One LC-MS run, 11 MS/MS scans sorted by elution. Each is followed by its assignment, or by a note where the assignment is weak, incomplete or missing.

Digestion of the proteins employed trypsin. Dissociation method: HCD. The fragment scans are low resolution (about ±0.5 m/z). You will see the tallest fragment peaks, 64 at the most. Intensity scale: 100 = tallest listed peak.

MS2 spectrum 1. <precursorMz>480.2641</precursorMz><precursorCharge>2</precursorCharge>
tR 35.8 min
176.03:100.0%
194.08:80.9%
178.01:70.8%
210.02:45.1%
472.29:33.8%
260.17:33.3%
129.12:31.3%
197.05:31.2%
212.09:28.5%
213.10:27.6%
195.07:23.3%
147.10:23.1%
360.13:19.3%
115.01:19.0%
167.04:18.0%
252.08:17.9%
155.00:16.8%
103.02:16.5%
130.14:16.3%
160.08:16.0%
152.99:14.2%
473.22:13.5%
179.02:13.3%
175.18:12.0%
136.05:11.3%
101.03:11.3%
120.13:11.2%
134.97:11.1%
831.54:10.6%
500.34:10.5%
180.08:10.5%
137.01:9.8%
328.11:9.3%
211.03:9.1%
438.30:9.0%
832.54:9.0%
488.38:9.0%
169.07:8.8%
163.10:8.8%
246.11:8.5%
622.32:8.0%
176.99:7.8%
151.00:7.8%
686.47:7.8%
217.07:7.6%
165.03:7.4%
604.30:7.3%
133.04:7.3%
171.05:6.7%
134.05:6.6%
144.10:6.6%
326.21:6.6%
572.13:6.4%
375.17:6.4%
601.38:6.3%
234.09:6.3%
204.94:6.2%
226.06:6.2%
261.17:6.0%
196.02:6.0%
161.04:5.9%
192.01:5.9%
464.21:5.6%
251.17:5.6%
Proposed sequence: KPFPDDLK (prob. 50%); or KPFDPDLK (prob. 10%); or QPVYPEVK (prob. 10%)
Ions assigned for the leading candidate: {"y1 +K": 147.10, "y2 +L": 260.17, "y3 +D": 375.17, "y7": 831.54, "b2 +KP": 226.06, "y1-H2O": 129.12, "a1": 101.03, "immonium F": 120.13}

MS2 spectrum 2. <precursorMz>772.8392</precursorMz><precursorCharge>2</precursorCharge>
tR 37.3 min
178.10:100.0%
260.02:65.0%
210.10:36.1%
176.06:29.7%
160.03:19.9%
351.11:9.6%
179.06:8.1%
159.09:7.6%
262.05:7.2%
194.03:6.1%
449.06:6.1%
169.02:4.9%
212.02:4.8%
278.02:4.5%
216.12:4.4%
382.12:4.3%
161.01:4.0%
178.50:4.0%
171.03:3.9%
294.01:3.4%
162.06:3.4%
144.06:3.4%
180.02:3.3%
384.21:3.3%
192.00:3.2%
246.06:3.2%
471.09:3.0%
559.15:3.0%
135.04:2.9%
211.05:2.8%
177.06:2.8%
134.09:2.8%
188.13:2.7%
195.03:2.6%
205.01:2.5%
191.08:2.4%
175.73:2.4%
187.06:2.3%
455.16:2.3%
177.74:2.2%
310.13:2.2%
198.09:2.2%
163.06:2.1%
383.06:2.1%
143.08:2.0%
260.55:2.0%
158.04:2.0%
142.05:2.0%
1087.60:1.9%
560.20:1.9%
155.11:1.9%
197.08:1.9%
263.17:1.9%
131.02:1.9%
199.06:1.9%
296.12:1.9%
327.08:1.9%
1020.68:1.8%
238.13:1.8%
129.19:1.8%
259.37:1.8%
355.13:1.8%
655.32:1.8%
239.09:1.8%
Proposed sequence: NTELEEGSETAHEV (prob. 80%)
Ions assigned: {"y3 +HEV": 384.21, "y4 +A": 455.16, "b2 +NT": 216.12, "b2-H2O": 198.09, "a2": 188.13, "a5": 559.15}

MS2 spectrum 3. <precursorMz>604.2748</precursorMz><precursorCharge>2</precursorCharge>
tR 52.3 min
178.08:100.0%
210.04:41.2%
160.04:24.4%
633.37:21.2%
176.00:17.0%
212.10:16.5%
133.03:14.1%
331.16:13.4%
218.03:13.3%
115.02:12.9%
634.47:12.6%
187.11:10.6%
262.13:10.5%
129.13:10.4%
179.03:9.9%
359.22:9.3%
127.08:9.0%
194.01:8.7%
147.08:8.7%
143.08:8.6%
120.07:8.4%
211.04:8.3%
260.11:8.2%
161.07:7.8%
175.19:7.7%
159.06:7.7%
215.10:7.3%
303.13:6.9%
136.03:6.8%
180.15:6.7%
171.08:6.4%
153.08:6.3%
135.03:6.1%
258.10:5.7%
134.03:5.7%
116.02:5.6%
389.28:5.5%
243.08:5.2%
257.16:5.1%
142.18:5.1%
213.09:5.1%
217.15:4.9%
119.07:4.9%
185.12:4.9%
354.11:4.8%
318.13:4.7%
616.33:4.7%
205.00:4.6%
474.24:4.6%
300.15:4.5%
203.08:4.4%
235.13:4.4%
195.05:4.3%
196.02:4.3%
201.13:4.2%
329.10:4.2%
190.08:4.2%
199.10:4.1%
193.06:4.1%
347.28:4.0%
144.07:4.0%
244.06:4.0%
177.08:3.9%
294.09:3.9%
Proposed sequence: C(+57.02)GLEDPFNQK (prob. 80%)
Ions assigned: {"y1 +K": 147.08, "y3 +NQ": 389.28, "y5 +PF": 633.37, "b2 +C(+57.02)G": 218.03, "b3 +L": 331.16, "y1-H2O": 129.13, "y2-H2O": 257.16, "y2-NH3": 258.10, "y5-NH3": 616.33, "a1": 133.03, "a2": 190.08, "a3": 303.13, "immonium F": 120.07}

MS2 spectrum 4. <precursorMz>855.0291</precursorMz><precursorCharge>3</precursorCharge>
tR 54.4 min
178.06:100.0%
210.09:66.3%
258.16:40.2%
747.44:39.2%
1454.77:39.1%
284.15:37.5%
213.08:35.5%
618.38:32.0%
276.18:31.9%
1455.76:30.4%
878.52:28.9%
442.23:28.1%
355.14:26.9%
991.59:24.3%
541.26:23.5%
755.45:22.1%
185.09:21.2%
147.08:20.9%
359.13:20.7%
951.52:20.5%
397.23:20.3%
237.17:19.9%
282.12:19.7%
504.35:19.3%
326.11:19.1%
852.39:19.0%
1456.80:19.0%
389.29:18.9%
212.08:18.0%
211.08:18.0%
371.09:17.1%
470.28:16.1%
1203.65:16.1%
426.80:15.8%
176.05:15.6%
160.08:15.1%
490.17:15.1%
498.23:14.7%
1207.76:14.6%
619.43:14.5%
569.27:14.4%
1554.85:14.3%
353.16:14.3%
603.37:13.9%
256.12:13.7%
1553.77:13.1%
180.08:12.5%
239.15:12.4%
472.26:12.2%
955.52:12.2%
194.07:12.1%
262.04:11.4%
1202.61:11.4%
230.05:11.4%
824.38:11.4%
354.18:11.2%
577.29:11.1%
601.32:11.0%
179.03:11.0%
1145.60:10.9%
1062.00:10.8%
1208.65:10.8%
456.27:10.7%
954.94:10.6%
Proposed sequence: (+57.02)-TPDAVDGC(+57.02)HVSC(+57.02)SELMENDIEK (prob. 85%)
Ions assigned: {"y1 +K": 147.08, "y2 +E": 276.18, "y3 +I": 389.29, "y4 +D": 504.35, "y5 +N": 618.38, "y6 +E": 747.44, "y7 +M": 878.52, "y8 +L": 991.59, "y10 +SE": 1207.76, "y12 +SC(+57.02)": 1454.77, "y13 +V": 1553.77, "b2 +(+57.02)-TP": 256.12, "b3 +D": 371.09, "b4 +A": 442.23, "b5 +V": 541.26, "y5-NH3": 601.32, "y20-H2O++": 1145.60, "b3-H2O": 353.16, "y5 iso1": 619.43, "y10 iso1": 1208.65, "y12 iso1": 1455.76, "y13 iso1": 1554.85}

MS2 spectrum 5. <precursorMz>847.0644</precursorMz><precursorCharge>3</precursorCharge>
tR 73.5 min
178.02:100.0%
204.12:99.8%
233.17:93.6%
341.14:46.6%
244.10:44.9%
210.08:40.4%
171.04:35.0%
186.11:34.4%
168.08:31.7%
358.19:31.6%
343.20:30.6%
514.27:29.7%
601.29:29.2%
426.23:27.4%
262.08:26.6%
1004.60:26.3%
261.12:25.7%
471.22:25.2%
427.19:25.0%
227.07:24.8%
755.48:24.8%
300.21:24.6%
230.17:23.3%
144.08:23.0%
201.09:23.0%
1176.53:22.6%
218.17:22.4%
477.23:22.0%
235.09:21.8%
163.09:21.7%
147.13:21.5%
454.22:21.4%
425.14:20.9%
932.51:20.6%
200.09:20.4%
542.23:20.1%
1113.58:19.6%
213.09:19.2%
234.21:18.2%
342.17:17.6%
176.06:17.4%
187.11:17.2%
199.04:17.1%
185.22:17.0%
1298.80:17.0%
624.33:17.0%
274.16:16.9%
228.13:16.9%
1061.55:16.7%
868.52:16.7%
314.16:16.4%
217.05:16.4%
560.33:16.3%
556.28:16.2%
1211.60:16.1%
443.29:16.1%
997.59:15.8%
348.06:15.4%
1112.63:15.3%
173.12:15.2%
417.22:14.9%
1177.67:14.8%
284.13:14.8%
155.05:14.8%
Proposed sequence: FLQDNIVAEFSVDENGHM(+15.99)SATAK (prob. 90%)
Ions assigned: {"y1 +K": 147.13, "y2 +A": 218.17, "y5 +SAT": 477.23, "y6 +M(+15.99)": 624.33, "y9 +NGH": 932.51, "y10 +E": 1061.55, "y11 +D": 1176.53, "y14++ +FSV": 755.48, "b2 +FL": 261.12, "y2-H2O": 200.09, "y2-NH3": 201.09, "b5-NH3": 601.29, "a2": 233.17}

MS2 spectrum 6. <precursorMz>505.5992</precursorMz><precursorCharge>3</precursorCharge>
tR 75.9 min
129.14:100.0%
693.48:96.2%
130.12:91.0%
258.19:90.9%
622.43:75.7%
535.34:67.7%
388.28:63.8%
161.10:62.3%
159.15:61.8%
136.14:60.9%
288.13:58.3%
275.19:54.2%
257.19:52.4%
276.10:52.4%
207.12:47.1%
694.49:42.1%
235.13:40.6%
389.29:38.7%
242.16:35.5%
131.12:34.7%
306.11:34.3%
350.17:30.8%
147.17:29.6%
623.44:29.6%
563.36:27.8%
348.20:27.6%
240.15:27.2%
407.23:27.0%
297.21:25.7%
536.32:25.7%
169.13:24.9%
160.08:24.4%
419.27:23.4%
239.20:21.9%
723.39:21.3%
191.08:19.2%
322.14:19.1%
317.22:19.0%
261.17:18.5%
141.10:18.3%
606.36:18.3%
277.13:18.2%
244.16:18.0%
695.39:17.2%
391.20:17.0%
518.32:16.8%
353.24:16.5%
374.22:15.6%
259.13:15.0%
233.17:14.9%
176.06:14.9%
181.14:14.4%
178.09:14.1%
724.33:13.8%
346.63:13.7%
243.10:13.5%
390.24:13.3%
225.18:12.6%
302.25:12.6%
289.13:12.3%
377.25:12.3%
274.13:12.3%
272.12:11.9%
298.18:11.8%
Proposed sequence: (+57.02)-MKYWGVASFLQK (prob. 55%); or M(+57.02)KYWGVASFLQK (prob. 15%)
Ions assigned for the leading candidate: {"y1 +K": 147.17, "y2 +Q": 275.19, "y3 +L": 388.28, "y4 +F": 535.34, "y5 +S": 622.43, "y6 +A": 693.48, "b2 +(+57.02)-MK": 317.22, "b5 +YWG": 723.39, "y1-H2O": 129.14, "y2-H2O": 257.19, "a1": 161.10, "y9++ or y4-NH3": 518.32, "immonium Y": 136.14, "immonium W": 159.15, "y4 iso1": 536.32, "y5 iso1": 623.44, "y6 iso1": 694.49}

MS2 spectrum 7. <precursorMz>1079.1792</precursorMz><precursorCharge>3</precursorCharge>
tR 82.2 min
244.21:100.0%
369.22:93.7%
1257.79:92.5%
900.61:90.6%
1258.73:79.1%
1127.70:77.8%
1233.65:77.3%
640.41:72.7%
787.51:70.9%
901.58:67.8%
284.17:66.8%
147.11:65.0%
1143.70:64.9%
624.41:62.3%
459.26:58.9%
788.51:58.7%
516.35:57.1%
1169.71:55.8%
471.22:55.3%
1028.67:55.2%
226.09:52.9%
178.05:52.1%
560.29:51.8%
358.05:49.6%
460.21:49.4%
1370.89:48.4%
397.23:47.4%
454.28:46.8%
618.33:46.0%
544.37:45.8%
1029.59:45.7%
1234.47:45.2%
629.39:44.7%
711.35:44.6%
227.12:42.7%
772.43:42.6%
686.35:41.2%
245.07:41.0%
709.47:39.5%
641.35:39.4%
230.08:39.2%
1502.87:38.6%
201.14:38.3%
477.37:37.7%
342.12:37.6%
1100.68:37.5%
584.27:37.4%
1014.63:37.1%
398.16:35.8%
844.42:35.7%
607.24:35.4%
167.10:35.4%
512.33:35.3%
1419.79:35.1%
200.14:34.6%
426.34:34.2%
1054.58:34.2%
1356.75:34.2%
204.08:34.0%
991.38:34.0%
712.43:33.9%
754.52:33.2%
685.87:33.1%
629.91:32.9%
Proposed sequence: KDPEGLFLQDNIVAEFSVDENGH(+57.02)M(+15.99)SATAK (prob. 25%); or KDPEGLFLQDNIVAEFSVDE(+57.02)NGHM(+15.99)SATAK (prob. 5%); or KDPEGLFLQDNIVAEFSVD(+57.02)ENGHM(+15.99)SATAK (prob. 5%)
Ions assigned for the leading candidate: {"y1 +K": 147.11, "y5": 477.37, "y6 +M(+15.99)": 624.41, "y11": 1233.65, "y13 +SV": 1419.79, "b2 +KD": 244.21, "b6": 640.41, "b7 +F": 787.51, "b8 +L": 900.61, "b9 +Q": 1028.67, "b10 +D": 1143.70, "b11 +N": 1257.79, "b11++": 629.39, "b12 +I": 1370.89, "b6 iso1": 641.35, "b9 iso1": 1029.59, "y11 iso1": 1234.47, "b11 iso1": 1258.73}

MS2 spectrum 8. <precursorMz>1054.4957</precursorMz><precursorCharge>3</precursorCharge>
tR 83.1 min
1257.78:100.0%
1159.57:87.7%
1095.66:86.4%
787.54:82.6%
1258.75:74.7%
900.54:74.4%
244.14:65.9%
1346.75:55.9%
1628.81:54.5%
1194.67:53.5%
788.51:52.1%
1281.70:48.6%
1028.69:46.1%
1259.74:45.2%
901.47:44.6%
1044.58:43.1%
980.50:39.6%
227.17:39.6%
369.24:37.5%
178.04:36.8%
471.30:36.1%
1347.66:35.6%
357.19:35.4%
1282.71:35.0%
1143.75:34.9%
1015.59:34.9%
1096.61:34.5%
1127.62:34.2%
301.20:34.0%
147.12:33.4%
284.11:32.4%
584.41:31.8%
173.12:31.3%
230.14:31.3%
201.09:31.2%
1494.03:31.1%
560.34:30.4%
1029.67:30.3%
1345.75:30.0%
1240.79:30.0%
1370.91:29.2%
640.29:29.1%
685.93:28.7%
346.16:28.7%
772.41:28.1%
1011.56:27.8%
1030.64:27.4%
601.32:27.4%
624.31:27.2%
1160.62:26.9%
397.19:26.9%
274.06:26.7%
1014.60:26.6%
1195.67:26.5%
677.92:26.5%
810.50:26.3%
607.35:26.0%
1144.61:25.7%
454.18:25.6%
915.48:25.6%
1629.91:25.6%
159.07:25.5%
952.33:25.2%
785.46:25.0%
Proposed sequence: KDPEGLFLQDNIVAEFSVDEN(-17.03)GHM(+15.99)SATAK (prob. 70%)
Ions assigned: {"y1 +K": 147.12, "y6": 624.31, "y9 +N(-17.03)GH": 915.48, "y10 +E": 1044.58, "y11 +D": 1159.57, "y13 +SV": 1345.75, "y25++": 1346.75, "b2 +KD": 244.14, "b7": 787.54, "b8 +L": 900.54, "b9 +Q": 1028.69, "b10 +D": 1143.75, "b11 +N": 1257.78, "b12 +I": 1370.91, "b12++": 685.93, "y6-NH3": 607.35, "b9-NH3": 1011.56, "b11-NH3 or y12-H2O": 1240.79, "b7 iso1": 788.51, "b8 iso1": 901.47, "b9 iso1": 1029.67, "b10 iso1": 1144.61, "y11 iso1": 1160.62}

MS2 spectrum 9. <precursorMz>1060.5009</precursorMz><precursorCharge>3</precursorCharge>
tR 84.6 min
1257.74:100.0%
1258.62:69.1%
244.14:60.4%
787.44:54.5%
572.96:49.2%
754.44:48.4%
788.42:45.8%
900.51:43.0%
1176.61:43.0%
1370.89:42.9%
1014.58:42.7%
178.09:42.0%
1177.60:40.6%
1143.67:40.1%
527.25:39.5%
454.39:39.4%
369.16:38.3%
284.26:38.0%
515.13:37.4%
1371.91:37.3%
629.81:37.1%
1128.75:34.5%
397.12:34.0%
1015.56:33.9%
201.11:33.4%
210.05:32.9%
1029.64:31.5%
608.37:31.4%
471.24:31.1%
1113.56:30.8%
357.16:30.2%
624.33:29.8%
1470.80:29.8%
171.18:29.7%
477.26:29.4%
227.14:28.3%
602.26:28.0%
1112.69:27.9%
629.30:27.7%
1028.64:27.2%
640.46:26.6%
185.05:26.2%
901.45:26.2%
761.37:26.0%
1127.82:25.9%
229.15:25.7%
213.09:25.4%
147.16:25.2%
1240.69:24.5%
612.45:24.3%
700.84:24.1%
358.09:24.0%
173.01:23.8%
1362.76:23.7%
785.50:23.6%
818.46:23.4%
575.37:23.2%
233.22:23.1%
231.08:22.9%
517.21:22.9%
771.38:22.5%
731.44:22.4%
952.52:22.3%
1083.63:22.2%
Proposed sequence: KDPEGLFLQDN(+0.98)IVAEFSVDENGHM(+15.99)SATAK (prob. 85%); or KDPEGLFLQDNIVAEFSVDEN(+0.98)GHM(+15.99)SATAK (prob. 5%); or KDPEGLFLQ(+0.98)DNIVAEFSVDENGHM(+15.99)SATAK (prob. 5%)
Ions assigned for the leading candidate: {"y1 +K": 147.16, "y5": 477.26, "y6 +M(+15.99)": 624.33, "y7 +H": 761.37, "y8 +G": 818.46, "y11 +DEN": 1176.61, "y13 +SV": 1362.76, "b2 +KD": 244.14, "b3++ +P": 171.18, "b5 +EG": 527.25, "b6 +L": 640.46, "b7 +F": 787.44, "b8 +L": 900.51, "b9 +Q": 1028.64, "b9++": 515.13, "b10 +D": 1143.67, "b11++ +N(+0.98)": 629.81, "b13 +IV": 1470.80, "b14++ +A": 771.38, "b2-NH3": 227.14, "b11-H2O": 1240.69, "a6": 612.45, "b8 iso1": 901.45}

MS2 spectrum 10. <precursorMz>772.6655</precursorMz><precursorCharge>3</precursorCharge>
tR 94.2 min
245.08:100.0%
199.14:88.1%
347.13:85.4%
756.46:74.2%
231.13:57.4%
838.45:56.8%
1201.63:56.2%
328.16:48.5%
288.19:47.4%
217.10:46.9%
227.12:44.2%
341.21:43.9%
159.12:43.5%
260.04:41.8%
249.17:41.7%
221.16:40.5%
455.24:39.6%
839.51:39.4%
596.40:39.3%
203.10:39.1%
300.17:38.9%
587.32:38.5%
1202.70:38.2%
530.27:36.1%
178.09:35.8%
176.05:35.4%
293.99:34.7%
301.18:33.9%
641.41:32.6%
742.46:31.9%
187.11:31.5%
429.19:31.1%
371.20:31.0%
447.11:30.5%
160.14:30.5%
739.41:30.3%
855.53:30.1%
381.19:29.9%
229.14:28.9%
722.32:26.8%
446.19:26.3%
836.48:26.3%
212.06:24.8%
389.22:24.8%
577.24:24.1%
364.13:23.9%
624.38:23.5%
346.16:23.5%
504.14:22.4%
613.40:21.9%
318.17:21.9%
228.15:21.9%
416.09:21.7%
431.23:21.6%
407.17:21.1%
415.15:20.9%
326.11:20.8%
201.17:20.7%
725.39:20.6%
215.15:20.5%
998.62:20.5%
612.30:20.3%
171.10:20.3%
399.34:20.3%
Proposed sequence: LLNNWDVC(+57.02)ADMVGTFTDTED (prob. 90%)
Ions assigned: {"y3 +TED": 364.13, "b2 +LL": 227.12, "b3 +N": 341.21, "b3++": 171.10, "b4 +N": 455.24, "b5 +W": 641.41, "b6 +D": 756.46, "b7 +V": 855.53, "b10 +C(+57.02)AD": 1201.63, "y3-H2O": 346.16, "b5-NH3": 624.38, "a2": 199.14, "immonium W": 159.12, "b10 iso1": 1202.70}

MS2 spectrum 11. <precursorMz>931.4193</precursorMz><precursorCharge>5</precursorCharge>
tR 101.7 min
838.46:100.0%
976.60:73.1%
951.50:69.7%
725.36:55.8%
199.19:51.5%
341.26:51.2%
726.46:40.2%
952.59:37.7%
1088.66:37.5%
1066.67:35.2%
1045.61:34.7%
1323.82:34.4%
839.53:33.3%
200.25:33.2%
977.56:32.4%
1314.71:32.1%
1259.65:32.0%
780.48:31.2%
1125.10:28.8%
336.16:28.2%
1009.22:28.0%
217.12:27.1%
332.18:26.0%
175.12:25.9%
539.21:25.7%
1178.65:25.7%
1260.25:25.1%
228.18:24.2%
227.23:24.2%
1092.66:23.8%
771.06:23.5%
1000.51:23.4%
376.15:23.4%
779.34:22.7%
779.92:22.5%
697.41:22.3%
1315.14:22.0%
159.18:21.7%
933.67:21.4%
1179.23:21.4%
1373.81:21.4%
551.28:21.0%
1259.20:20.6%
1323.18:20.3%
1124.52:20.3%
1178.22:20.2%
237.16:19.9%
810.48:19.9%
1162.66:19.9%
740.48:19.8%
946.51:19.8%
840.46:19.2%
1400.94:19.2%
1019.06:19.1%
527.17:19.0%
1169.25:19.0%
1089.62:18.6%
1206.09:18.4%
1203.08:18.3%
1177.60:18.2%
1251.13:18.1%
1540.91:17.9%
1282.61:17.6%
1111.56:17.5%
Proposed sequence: no confident match